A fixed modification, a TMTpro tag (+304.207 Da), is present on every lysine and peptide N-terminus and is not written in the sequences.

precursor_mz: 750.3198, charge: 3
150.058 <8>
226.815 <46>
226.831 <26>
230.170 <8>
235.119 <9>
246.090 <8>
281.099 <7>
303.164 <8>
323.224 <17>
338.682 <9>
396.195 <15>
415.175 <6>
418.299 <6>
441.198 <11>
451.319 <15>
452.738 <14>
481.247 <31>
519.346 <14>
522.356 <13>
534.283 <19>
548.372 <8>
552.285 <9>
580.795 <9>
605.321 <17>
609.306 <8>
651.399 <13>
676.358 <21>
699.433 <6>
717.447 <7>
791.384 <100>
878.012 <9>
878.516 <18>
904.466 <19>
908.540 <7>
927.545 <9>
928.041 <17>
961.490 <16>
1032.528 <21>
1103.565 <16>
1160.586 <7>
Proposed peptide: NDAADLGAAGGMGGMGGM(ox)GGMM (outside chance, 35%) / NDAADLGAAGGMGGM(ox)GGMGGMM (outside chance, 35%) / NDAADLGAAGGM(ox)GGMGGMGGMM (outside chance, 25%)
Localization is not certain.
Neutral mass: 2247.938 Da
Peak assignments under the best match: 150.058 y1, 246.090 internal-GGM, 281.099 y2, 534.283 b2, 605.321 b3, 676.358 b4, 791.384 b5, 904.466 b6, 961.490 b7, 1032.528 b8, 1103.565 b9, 1160.586 b10

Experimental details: Protease for the digest: trypsin. Note that the instrument was Orbitrap Fusion Lumos.